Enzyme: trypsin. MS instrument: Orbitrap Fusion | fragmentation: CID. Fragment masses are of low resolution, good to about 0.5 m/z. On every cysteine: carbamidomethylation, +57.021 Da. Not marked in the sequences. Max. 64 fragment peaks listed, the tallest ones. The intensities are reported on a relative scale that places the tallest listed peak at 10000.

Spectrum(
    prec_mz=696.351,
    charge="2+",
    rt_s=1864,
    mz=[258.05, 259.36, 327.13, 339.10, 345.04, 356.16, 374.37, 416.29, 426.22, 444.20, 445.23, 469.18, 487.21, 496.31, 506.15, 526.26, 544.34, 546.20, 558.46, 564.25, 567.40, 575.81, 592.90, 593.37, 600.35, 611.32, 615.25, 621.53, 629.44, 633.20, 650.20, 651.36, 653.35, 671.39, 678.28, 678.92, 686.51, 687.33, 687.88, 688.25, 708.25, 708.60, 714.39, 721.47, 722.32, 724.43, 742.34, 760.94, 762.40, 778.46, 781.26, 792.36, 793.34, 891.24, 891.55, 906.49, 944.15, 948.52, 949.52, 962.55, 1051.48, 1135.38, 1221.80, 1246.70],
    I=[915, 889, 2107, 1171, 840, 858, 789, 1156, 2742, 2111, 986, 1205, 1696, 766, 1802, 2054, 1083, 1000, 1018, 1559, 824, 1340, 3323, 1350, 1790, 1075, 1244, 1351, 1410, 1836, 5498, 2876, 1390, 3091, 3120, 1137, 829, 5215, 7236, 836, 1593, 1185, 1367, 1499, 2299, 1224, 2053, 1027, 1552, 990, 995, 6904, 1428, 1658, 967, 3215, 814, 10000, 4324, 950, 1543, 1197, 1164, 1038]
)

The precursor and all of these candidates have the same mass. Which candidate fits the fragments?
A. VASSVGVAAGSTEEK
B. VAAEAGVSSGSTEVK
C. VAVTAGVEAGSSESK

Pick A, VASSVGVAAGSTEEK.

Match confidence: 99%
Fragment assignments: 948.52: y10, 792.36: y8, 650.20: y6, 687.33: precursor-H2O++, 949.52: y10 M+1, 592.90: y5, 671.39: b8, 651.36: y6 M+1, 426.22: b5-H2O, 444.20: b5, 327.13: b4-H2O, 742.34: b9, 633.20: y6-NH3, 506.15: y4, 600.35: b7, 891.24: y9, 721.47: y7, 793.34: y8 M+1, 653.35: b8-H2O, 724.43: b9-H2O, 416.29: a5, 611.32: y13++, 258.05: b3, 345.04: b4